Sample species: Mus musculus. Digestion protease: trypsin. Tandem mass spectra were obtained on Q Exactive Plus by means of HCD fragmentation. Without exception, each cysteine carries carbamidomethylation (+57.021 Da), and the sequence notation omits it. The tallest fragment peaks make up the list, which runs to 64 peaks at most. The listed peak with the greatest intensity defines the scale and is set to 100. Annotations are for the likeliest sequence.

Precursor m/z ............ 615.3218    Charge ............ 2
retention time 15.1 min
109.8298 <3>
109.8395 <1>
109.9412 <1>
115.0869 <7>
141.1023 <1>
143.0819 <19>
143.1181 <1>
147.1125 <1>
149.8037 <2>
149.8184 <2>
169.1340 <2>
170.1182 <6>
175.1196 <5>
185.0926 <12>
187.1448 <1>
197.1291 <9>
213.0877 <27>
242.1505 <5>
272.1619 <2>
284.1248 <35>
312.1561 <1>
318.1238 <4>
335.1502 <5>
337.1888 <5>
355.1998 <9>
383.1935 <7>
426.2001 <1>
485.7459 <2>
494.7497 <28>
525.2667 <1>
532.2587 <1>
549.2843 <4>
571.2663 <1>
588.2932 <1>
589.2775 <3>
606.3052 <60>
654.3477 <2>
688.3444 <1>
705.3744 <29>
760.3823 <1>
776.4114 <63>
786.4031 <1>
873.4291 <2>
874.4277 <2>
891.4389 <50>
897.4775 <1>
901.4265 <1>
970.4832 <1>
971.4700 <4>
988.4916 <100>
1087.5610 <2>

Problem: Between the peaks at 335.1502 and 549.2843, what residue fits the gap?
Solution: Measured gap 214.1341 versus residue mass 214.1317: a match to lysine (K) with hydroxyisobutyrylation.

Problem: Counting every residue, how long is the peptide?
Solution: Its length is 11 residues.

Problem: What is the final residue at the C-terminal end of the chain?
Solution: That is arginine (R).

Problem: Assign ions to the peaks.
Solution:
a(2): 115.0869
b(2): 143.0819
VP-CO internal: 169.1340
y(1): 175.1196
PD-CO internal: 185.0926
VP internal: 197.1291
PD internal: 213.0877
b(3): 242.1505
GK[hydroxyisobutyryl] internal: 272.1619
PDA internal: 284.1248
VPD internal: 312.1561
y(2)-NH3: 318.1238
y(2): 335.1502
AVPD internal: 383.1935
y(8)-H2O²⁺: 485.7459
y(8)²⁺: 494.7497
b(6): 525.2667
y(3)-NH3: 532.2587
y(3): 549.2843
y(4)-H2O: 588.2932
y(4)-NH3: 589.2775
y(4): 606.3052
PDAVGK[hydroxyisobutyryl] internal: 654.3477
y(5)-NH3: 688.3444
y(5): 705.3744
y(6): 776.4114
y(7)-H2O: 873.4291
y(7): 891.4389
y(8)-H2O: 970.4832
y(8)-NH3: 971.4700
y(8): 988.4916
y(9): 1087.5610

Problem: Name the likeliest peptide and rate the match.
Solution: AAVPDAVGK[hydroxyisobutyryl]CR
Reliability: 90%

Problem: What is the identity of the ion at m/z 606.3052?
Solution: What appears at m/z 606.3052 is y(4), namely the last 4 residues (GKCR), charge 1+.

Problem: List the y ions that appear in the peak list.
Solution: y1, y2, y3, y4, y5, y6, y7, y8 and y9.

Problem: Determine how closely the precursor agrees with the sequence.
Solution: The calculated m/z is 615.3190, so the error is +4.6 ppm.

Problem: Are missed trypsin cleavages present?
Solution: No.